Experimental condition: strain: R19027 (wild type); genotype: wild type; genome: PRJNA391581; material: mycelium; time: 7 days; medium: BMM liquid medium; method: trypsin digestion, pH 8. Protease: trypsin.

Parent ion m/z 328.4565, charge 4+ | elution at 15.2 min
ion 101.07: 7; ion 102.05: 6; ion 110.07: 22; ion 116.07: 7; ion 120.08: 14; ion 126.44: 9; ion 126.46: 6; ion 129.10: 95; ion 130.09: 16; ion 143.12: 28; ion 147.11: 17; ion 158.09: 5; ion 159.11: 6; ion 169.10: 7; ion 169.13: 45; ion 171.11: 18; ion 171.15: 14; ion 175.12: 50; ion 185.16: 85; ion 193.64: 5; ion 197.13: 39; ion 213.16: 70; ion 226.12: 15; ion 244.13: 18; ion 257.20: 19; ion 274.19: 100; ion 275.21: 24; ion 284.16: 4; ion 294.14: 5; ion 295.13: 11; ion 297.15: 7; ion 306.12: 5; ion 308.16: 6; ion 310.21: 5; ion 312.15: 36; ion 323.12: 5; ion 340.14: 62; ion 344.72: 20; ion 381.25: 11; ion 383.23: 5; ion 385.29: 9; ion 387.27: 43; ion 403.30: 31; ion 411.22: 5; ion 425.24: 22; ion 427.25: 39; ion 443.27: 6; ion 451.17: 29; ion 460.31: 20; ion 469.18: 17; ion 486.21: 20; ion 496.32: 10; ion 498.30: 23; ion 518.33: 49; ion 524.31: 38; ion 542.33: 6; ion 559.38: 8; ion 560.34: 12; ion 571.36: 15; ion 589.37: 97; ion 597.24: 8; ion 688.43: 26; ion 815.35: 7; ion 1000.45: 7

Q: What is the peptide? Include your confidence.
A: VIVDPVVADKKK
Estimated confidence: very high

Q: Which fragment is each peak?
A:
129.10	y1-18
130.09	y1-17
147.11	y1
185.16	a2
193.64	y3-17(2+)
197.13	y5(3+)
213.16	b2
257.20	y2-18
275.21	y2
344.72	y6(2+)
385.29	y3-18
403.30	y3
411.22	internal-VDPV
427.25	b4
518.33	y4
524.31	b5
571.36	y5-18
589.37	y5
688.43	y6